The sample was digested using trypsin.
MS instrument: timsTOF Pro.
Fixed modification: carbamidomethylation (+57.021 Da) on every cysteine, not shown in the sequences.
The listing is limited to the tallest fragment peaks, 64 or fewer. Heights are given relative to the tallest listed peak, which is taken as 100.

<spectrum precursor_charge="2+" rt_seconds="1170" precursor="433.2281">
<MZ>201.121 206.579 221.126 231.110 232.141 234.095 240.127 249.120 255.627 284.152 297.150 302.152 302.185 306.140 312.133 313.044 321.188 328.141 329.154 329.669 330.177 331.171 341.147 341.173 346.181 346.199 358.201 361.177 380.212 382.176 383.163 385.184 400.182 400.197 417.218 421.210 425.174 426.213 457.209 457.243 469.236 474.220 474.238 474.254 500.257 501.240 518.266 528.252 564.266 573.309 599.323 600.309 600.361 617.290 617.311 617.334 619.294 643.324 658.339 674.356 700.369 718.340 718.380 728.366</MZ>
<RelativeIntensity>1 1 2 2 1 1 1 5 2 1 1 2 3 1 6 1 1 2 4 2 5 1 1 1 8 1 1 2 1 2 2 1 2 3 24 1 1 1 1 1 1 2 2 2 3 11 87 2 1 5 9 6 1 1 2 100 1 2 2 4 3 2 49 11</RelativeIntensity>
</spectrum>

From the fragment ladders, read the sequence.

A neutral mass of 864.442 Da follows from the precursor at m/z 433.2281 with charge 2+.

Here is the y series, read from the C-terminus and starting from water plus a proton (19.018):
y2 232.141: +213.123 = possibly G + R, or N + V (order not shown)
y3 346.181: +114.040 = N
y4 417.218: +71.037 = A
y5 518.266: +101.048 = T
y6 617.334: +99.068 = V
y7 718.380: +101.046 = T
Remaining mass between the last y ion and MH+: 147.07 = F

So far the sequence reads FTVTAN<213.123>, with masses in place of the unread parts.

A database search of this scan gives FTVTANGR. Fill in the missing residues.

213.123 = GR (calculated 213.123)
Its calculated mass is 864.445 Da, and the precursor gives 864.442.

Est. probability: 99%
Ion assignments: 201.12 [int(TV)], 221.13 [a2+], 231.11 [b2-H2O+], 232.14 [y2+], 249.12 [b2+], 329.15 [y3-NH3+], 330.18 [b3-H2O+], 346.18 [y3+], 400.20 [y4-NH3+], 417.22 [y4+], 500.26 [y5-H2O+], 501.24 [y5-NH3+], 518.27 [y5+], 599.32 [y6-H2O+], 600.31 [y6-NH3+], 617.29 [b6-NH3+], 617.33 [y6+], 700.37 [y7-H2O+], 718.38 [y7+]